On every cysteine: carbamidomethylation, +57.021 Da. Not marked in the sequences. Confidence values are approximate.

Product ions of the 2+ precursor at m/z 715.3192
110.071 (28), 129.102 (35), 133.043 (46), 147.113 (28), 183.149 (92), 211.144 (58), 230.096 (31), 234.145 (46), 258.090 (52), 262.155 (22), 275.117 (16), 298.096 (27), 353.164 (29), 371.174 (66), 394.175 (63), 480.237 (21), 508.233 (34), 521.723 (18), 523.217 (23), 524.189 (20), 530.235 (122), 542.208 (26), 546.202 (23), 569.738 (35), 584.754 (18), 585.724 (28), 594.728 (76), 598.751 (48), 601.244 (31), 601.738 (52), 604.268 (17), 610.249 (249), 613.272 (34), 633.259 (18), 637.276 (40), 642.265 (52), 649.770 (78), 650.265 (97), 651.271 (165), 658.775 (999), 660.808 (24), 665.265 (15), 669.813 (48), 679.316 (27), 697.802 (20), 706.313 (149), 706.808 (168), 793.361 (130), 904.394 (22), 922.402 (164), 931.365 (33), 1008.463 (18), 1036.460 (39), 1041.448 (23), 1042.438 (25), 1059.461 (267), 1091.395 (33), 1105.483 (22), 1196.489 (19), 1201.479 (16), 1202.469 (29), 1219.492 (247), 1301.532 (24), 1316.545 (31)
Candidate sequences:
1. LPCHENRECSK (confidence 0.99)
PTMs: only the fixed ones; Calculated monoisotopic mass: 1428.6238 Da; Precursor error: +0.0 ppm; Backbone bonds with an ion: 10 of 10; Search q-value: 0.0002; Source protein: Isoform C of Fibulin-1 (FBLN1, P23142-4); Protein's organism: Homo sapiens; Observed mass: 1428.624 Da; Residues whose order the peaks leave open: none
Fragment annotation: {"y10++": 658.775, "y8+": 1059.461, "y9++": 610.249, "y9+": 1219.492, "p-NH3++": 706.808, "y7+": 922.402, "p-H2O++": 706.313, "y6+": 793.361, "y8++": 530.235, "y10-NH3++": 650.265, "a2+": 183.149, "y10-H2O++": 649.770, "b3+": 371.174, "y3+": 394.175, "b2+": 211.144, "y9-NH3++": 601.738, "b10++": 642.265, "PC internal": 258.090, "b9++": 598.751, "y2+": 234.145, "imm. C(cam)": 133.043, "b5+": 637.276, "b8+": 1036.460, "y1-H2O+": 129.102, "b4+": 508.233, "PC-CO internal": 230.096, "y9-H2O++": 601.244, "y10+": 1316.545, "b3-H2O+": 353.164, "y9-NH3+": 1202.469, "imm. H": 110.071, "y1+": 147.113, "CH internal": 298.096, "y5+": 679.316, "y8-NH3+": 1042.438, "y4+": 523.217, "y8-H2O+": 1041.448, "y7-H2O+": 904.394, "a4+": 480.237, "PCHE internal": 524.189, "b9+": 1196.489, "b10-H2O++": 633.259, "a8+": 1008.463, "y8-NH3++": 521.723, "y9-H2O+": 1201.479}

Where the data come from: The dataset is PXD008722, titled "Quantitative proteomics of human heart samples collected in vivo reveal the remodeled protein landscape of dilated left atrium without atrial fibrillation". The specimen is from Homo sapiens. Recorded for this sample: material: right atrium biopsy; clinical group: mitral valve regurgitation; fraction: 9. The protease used was trypsin. Fragment spectra were generated by HCD and measured on Q Exactive.